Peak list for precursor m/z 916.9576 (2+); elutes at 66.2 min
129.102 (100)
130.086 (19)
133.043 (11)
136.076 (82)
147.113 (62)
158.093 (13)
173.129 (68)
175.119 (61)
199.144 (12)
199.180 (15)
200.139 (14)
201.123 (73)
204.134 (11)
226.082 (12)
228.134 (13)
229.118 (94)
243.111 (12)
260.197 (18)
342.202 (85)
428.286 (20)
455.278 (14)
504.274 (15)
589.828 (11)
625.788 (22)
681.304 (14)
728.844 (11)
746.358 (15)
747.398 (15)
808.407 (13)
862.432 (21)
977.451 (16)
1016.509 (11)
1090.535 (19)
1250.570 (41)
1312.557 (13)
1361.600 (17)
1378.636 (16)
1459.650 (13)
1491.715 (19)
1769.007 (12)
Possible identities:
1. DLILQC(+57.02)LDDKDESIR	99%
Formula: C76H129N21O29S | Calculated mass: 1831.8986 Da | Explained intensity: 50% | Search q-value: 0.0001 | Protein match: AP-3 complex subunit delta-1 (AP3D1, O14617) | Precursor neutral mass: 1831.901 Da | Order not shown by the fragments: D1-L2, K10-D11, E12-I14
Interpreted peaks: {"C(cam) immonium": 133.043, "y1-17": 158.093, "y1": 175.119, "a2": 201.123, "b2": 229.118, "b3": 342.202, "y4": 504.274, "y10^2": 625.788, "y11-17^2": 681.304, "y12^2": 746.358, "y6": 747.398, "y7": 862.432, "y8": 977.451, "y9": 1090.535, "y10": 1250.570, "y11-17": 1361.600, "y11": 1378.636, "y12": 1491.715}

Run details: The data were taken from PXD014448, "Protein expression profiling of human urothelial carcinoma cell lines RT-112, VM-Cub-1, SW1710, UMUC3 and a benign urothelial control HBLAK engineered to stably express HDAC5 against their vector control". The sample was obtained from Homo sapiens. Sample details: strain: RT-112; material: cultured cells; genotype: empty vector control; health: urothelial carcinoma; medium: DMEM GlutaMAX with 10% fetal calf serum. Digestion: trypsin. MS2 spectra: HCD, acquired on Q Exactive.